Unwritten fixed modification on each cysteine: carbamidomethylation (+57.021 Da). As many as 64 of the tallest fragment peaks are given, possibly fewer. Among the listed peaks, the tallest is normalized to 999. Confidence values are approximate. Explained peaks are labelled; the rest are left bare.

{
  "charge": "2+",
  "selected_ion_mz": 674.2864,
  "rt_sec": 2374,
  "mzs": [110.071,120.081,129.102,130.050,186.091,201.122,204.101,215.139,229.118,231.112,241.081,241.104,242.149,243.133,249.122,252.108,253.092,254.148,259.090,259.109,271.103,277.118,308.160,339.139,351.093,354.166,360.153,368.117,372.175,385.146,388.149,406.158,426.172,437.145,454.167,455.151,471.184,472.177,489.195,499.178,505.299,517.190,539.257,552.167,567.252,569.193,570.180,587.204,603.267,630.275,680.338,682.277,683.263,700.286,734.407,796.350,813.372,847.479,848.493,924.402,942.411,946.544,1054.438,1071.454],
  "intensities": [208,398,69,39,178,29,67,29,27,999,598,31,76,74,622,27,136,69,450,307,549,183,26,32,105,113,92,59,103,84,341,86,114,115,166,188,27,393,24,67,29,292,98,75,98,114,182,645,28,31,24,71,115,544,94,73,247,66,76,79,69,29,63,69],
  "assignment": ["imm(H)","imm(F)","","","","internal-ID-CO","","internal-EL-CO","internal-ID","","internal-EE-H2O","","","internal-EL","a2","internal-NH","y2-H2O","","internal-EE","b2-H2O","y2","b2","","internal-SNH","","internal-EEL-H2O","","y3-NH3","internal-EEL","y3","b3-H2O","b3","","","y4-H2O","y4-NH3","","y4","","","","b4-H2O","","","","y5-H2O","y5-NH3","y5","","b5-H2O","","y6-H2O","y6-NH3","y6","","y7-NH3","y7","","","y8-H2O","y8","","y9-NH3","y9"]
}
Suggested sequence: EFEELIDSNHD (prob. 0.99)
PTMs: none | Formula: C57H82N14O24 | Theoretical neutral mass: 1346.5626 Da | Precursor error: -3.3 ppm | Backbone bonds with an ion: 8 of 10 | Protein's organism: Homo sapiens | Neutral mass: 1346.558 Da

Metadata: Sample species: Homo sapiens. The technique used to fragment the peptides was HCD.